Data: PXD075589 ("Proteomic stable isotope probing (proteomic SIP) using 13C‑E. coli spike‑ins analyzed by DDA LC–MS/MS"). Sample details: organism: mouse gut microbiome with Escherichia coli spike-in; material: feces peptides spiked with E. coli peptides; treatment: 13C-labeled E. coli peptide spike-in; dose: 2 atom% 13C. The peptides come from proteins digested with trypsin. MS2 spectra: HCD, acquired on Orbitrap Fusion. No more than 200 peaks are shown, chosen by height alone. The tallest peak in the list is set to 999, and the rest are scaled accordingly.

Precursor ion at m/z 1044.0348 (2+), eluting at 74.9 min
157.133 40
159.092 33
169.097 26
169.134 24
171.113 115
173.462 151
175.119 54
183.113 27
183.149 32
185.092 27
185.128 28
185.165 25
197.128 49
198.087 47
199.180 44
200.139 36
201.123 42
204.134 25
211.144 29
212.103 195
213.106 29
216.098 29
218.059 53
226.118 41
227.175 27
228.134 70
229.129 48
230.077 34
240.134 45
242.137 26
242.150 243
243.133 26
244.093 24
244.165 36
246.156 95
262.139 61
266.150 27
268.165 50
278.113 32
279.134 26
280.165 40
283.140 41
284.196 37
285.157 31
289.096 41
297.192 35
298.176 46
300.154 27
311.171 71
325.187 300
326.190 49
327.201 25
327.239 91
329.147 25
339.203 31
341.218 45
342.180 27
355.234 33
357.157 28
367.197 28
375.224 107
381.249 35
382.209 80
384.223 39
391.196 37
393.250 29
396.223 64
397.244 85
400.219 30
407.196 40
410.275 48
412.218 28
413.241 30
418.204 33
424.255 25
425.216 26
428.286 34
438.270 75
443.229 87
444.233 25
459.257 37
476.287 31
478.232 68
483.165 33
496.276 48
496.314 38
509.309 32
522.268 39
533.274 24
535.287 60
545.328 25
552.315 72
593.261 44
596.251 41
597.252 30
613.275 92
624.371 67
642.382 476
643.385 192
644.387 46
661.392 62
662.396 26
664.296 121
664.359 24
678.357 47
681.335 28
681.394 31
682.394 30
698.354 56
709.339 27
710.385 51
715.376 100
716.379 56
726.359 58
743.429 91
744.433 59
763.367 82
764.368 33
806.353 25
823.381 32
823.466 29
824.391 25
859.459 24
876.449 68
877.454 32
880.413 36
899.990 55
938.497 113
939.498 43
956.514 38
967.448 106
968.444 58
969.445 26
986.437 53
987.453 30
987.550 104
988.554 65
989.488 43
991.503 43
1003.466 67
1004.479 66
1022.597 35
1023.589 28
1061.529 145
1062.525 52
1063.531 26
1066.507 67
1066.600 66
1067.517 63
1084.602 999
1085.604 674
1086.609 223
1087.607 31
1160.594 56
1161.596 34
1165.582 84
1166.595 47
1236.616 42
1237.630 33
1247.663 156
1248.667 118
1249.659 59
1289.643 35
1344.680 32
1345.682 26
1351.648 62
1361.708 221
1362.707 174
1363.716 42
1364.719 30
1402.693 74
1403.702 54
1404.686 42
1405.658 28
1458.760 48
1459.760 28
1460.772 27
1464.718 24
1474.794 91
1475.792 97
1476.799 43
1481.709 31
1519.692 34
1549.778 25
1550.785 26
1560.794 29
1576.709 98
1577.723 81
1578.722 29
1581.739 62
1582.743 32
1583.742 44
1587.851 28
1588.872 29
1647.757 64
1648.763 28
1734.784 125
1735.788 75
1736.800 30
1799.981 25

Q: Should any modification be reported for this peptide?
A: Yes, this peptide carries carbamidomethylation on C2.

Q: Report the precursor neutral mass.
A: Multiplying (m/z − 1.00728) by 2 gives a neutral mass of 2086.055 Da.

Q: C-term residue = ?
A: Residue: lysine (K).

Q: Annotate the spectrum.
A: 262.139 y2 +DK, 375.224 y3 +L, 545.328 y5 +GI, 642.382 y6 +P, 743.429 y7 +T, 987.550 y9 +PF, 1084.602 y10 +P, 1247.663 y11 +Y, 1361.708 y12 +N, 1474.794 y13 +L, 899.990 y16^2 +PNL, 218.059 b2 +GC[Carbamidomethyl], 289.096 b3 +A, 613.275 b6 +PNL, 726.359 b7 +L, 1003.466 b9 +NY, 624.371 y6-H2O, 1066.600 y10-H2O, 1344.680 y12-NH3, 483.165 b5-NH3, 596.251 b6-NH3, 709.339 b7-NH3, 823.381 b8-NH3, 986.437 b9-NH3, 1581.739 b15-H2O, 268.165 int(PGI), 283.140 int(APN), 284.196 int(GIL), 325.187 int(PNL), 341.218 int(NLL), 342.180 int(PPF), 381.249 int(PGIL), 391.196 int(LNY), 396.223 int(APNL), 438.270 int(PNLL), 443.229 int(PPFT), 496.276 int(PGILD), 552.315 int(PNLLN), 715.376 int(PNLLNY), 326.190 int(PNL) 13C, 444.233 int(PPFT) 13C, 597.252 b6-NH3 13C, 643.385 y6 13C, 644.387 y6 13C2, 716.379 int(PNLLNY) 13C, 744.433 y7 13C, 824.391 b8-NH3 13C, 988.554 y9 13C, 1085.604 y10 13C, 1086.609 y10 13C2, 1087.607 y10 13C3, 1248.667 y11 13C, 1345.682 y12-NH3 13C, 1362.707 y12 13C, 1363.716 y12 13C2, 1364.719 y12 13C3, 1475.792 y13 13C, 1476.799 y13 13C2, 1582.743 b15-H2O 13C, 1583.742 b15-H2O 13C2

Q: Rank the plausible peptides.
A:
1. GC[Carbamidomethyl]APNLLNYPPFTPGILDK 99%

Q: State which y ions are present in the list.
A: y2, y3, y5, y6, y7, y9, y10, y11, y12, y13 and y16.